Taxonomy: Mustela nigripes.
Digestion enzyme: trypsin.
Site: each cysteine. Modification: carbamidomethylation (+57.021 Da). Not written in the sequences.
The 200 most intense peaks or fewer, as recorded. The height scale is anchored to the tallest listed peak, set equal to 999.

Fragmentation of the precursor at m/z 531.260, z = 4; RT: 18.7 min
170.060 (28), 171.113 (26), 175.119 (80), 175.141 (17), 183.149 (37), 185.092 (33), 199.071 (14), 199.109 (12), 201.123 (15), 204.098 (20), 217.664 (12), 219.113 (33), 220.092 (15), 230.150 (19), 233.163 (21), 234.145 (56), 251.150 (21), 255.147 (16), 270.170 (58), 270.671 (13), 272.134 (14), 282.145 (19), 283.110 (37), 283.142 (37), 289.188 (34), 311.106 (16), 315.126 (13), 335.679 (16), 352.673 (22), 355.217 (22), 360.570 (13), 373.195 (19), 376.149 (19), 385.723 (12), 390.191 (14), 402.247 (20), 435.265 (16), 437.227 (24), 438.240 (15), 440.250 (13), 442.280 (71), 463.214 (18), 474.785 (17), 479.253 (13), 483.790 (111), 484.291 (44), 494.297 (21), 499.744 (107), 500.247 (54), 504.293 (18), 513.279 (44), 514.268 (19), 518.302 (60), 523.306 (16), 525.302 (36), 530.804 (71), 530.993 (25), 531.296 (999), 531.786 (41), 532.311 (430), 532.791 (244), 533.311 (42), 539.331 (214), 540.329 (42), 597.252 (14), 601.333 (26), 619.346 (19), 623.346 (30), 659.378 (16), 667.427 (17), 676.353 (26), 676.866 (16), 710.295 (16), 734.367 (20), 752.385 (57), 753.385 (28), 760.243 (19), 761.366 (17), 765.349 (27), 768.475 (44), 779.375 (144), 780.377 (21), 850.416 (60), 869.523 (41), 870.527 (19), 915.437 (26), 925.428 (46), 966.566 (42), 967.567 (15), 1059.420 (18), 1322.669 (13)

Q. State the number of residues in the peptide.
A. It contains 18 residues.

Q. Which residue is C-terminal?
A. The residue is arginine (R).

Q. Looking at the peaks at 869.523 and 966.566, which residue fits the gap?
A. The gap comes to 97.043. The residue that fits is proline (P), residue mass 97.053.

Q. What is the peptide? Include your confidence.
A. WLHCMTDDPPTTKPPVAR (0.99)

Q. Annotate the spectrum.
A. 175.119 -> y1+ +R, 442.280 -> y4+ +PVA, 539.331 -> y5+ +P, 270.170 -> y5++, 667.427 -> y6+ +K, 768.475 -> y7+ +T, 869.523 -> y8+ +T, 435.265 -> y8++, 966.566 -> y9+ +P, 483.790 -> y9++, 355.217 -> y10+++ +P, 437.227 -> b3+ +WLH, 1059.420 -> b8+, 474.785 -> y9-H2O++, 523.306 -> y10-H2O++, 710.295 -> b5-H2O+, 525.302 -> internal-PPTTK, 270.671 -> y5++ iso1, 484.291 -> y9++ iso1, 540.329 -> y5+ iso1, 870.527 -> y8+ iso1, 967.567 -> y9+ iso1

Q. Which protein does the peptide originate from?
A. NADH dehydrogenase [ubiquinone] 1 alpha subcomplex subunit 12 (NDUFA12, M3Y7J0, Mustela putorius), residues 135 to 152.